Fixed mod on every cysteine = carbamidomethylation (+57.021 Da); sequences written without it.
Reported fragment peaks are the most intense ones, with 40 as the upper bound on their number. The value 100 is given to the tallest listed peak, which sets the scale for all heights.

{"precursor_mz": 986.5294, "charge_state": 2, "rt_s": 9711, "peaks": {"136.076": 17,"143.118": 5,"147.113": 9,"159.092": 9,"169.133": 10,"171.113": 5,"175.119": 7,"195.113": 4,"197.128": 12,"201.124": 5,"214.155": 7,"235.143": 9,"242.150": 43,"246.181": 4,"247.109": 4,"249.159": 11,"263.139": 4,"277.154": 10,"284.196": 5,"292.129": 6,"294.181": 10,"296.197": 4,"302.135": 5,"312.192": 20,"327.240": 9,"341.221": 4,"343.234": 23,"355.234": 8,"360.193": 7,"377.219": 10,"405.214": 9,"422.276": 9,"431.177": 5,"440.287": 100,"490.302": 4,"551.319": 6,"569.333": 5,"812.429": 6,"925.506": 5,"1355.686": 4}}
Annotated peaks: 147.113 y1 | 246.181 y2 | 343.234 y3 | 440.287 y4 | 569.333 y5 | 812.429 y7 | 925.506 y8 | 1355.686 y12 | 242.150 b3 | 355.234 b4 | 422.276 y4-H2O | 551.319 y5-H2O | 214.155 a3 | 327.240 a4 | 143.118 int(GI-CO) | 169.133 int(PV-CO) | 171.113 int(GI) | 195.113 int(PP) | 197.128 int(PV) | 235.143 int(YV-CO) | 249.159 int(IY-CO) | 263.139 int(YV) | 277.154 int(IY) | 284.196 int(GII) | 294.181 int(PPV) | 302.135 int(VSD) | 431.177 int(SDVE) | 136.076 Imm-Y | 159.092 Imm-W
Assignment: AGIIYVSDVELGWEPPVK
How sure: secure
Chemical formula: C93H142N20O27; Calculated mass: 1971.0353 Da; Intensity explained: 82%; Bond coverage: 10 of 17; Residues the ladder does not order: A1-I3, Y5-V6, S7-E10, G12-W13

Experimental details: The sample comes from Chlamydomonas reinhardtii. The sample: strain: M32; genotype: wild type; material: isolated cilia. The protein sample was treated with trypsin for digestion. Run on Q Exactive HF, fragmented with HCD.